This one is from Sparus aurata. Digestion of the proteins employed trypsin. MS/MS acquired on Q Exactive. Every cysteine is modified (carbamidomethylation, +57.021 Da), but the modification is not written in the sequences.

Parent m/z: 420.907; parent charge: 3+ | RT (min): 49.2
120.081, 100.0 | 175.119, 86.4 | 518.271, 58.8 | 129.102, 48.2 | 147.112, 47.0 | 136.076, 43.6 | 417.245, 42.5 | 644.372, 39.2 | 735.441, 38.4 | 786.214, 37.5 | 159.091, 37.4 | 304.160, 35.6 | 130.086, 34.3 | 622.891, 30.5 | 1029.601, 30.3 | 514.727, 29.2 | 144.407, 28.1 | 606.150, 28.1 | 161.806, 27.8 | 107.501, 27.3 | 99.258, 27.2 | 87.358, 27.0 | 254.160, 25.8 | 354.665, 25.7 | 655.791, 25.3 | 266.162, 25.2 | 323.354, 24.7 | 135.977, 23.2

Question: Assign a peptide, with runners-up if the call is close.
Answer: RPYTVNLIER
Match confidence: 99%

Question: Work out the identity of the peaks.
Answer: 175.119 y1 | 518.271 b4 | 136.076 imm(Y) | 417.245 y3 | 644.372 y5 | 304.160 y2 | 254.160 b2

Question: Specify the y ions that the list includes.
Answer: y1, y2, y3 and y5.

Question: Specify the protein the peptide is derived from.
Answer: Ribosome maturation protein SBDS (SBDS, A0A671WH79), residues 126 to 135.

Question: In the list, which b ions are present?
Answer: b2 and b4.

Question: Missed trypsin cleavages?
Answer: There are none.